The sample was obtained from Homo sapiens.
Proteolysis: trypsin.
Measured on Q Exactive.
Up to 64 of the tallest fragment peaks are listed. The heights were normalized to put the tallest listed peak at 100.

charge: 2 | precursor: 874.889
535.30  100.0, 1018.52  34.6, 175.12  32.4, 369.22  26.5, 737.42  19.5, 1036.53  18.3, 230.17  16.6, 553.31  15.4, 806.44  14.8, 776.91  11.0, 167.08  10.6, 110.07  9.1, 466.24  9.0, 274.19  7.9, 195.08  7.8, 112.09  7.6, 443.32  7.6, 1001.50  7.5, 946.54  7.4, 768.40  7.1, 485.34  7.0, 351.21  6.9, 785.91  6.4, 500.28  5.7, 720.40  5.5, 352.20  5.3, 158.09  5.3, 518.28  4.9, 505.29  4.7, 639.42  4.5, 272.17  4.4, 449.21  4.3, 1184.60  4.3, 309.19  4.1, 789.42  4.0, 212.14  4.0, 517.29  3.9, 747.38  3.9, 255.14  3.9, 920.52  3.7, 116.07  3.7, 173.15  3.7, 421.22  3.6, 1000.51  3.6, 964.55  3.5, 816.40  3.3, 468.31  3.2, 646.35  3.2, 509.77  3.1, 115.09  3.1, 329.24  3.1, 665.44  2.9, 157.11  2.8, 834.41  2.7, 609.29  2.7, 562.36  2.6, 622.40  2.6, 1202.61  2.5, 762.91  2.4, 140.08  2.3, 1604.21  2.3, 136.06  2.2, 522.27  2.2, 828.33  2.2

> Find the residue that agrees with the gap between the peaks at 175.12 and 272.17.
For a gap of 97.05, the match is proline (P), with residue mass 97.05.

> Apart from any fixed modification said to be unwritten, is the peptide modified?
Yes, it has a TMT 6/10/11-plex tag on the N-terminus, phosphorylation on S5 and phosphorylation on S9.

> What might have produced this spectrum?
[+229.1629]-VRHDS[+79.9663]PDPS[+79.9663]PPR
ID confidence: firm

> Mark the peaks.
- 535.30: y5-H3PO4
- 1018.52: b7-H3PO4
- 175.12: y1
- 369.22: y3
- 737.42: b4
- 230.17: intact tag
- 806.44: b5-H3PO4
- 110.07: imm. H
- 112.09: imm. R-NH3
- 485.34: b2
- 351.21: y3-H2O
- 720.40: b4-NH3
- 352.20: y3-NH3
- 158.09: y1-NH3
- 272.17: y2
- 747.38: y7-H3PO4
- 255.14: y2-NH3
- 468.31: b2-NH3
- 509.77: b7-H3PO4++
- 329.24: b1
- 157.11: y1-H2O
- 622.40: b3
- 828.33: y7-NH3

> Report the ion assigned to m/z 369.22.
Assignment for m/z 369.22: y3, i.e. the last 3 residues (PPR), charge 1+.